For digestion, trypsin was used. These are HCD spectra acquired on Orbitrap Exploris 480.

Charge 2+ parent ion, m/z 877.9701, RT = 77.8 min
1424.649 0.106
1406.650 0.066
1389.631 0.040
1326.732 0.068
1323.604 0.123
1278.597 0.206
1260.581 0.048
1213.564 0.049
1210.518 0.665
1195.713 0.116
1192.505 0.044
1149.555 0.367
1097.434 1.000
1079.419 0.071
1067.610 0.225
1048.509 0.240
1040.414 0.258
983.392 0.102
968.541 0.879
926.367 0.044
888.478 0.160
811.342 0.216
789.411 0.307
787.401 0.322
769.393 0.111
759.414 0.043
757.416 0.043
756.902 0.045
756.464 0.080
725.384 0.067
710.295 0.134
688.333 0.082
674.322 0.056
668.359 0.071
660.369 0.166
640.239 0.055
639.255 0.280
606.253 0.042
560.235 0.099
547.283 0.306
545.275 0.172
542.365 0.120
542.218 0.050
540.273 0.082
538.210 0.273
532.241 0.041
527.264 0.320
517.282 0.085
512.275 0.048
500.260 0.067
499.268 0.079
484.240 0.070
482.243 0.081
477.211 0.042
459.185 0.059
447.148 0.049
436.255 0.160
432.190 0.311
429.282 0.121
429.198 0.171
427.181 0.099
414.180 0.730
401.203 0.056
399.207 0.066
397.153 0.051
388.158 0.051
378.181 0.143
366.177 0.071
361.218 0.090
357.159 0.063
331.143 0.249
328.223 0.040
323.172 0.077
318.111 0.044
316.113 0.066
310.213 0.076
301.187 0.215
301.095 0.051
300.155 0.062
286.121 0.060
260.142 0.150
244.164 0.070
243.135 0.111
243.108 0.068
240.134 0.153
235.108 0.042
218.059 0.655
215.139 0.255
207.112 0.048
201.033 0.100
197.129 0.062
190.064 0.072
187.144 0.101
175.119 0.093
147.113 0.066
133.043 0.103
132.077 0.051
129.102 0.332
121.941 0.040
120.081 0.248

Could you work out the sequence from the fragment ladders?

From precursor m/z 877.9701 and charge 2+, the neutral mass comes to 1753.926 Da.

y ions in order from the C-terminus, measured from water plus a proton (19.018):
y1 147.113: +128.095 = K
y2 244.164: +97.051 = P
y3 301.187: +57.023 = G
y4 429.282: +128.095 = K
y5 542.365: +113.083 = L/I
y7 756.464: +214.099 = a gap consistent with D + V
y9 968.541: +212.077 = a gap consistent with D + P
y10 1067.610: +99.069 = V
y11 1195.713: +128.103 = K
MH+ minus the last y ion: 559.22 = an unread stretch

Beginning at a proton (1.007), read the b ions from the N-terminus:
b2 243.135: +242.128 = a gap consistent with E + L/I, or K + N
b3 300.155: +57.020 = G
b4 429.198: +129.043 = E
b5 560.235: +131.037 = M
b6 688.333: +128.098 = K
b7 787.401: +99.068 = V

What the steps support is {242.128}GEMKV{212.077}{214.099}LKGPK; they leave the rest open. Each L may be isoleucine.

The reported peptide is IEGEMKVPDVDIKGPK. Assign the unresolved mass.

IE weighs 242.127, for the gap of 242.128.
PD weighs 212.080, for the gap of 212.077.
VD weighs 214.095, for the gap of 214.099.
Total: 1753.928 Da calculated, 1753.926 Da from the precursor.

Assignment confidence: almost certain, 99%
Assignments: 968.541 [y9], 129.102 [y1-H2O], 787.401 [b7], 215.139 [a2], 1067.610 [y10], 301.187 [y3], 429.198 [b4], 429.282 [y4], 542.365 [y5], 1195.713 [y11], 769.393 [b7-H2O], 243.135 [b2], 560.235 [b5], 427.181 [internal PDVD], 688.333 [b6], 756.464 [y7], 668.359 [internal PDVDIK], 244.164 [y2], 316.113 [internal EGE], 147.113 [y1], 300.155 [b3], 401.203 [a4], 756.902 [y14^2+], 318.111 [internal GEM], 532.241 [a5]
Looks chimeric with: GC[+57.0215]ITIIGGGDTATC[+57.0215]C[+57.0215]AK [z=2] - 218.059 [b2], 331.143 [b3], 378.181 [y3], 432.190 [b4], 538.210 [y4], 545.275 [b5], 639.255 [y5], 710.295 [y6], 811.342 [y7], 926.367 [y8], 983.392 [y9], 1040.414 [y10], 1097.434 [y11], 1210.518 [y12], 1323.604 [y13], 1424.649 [y14]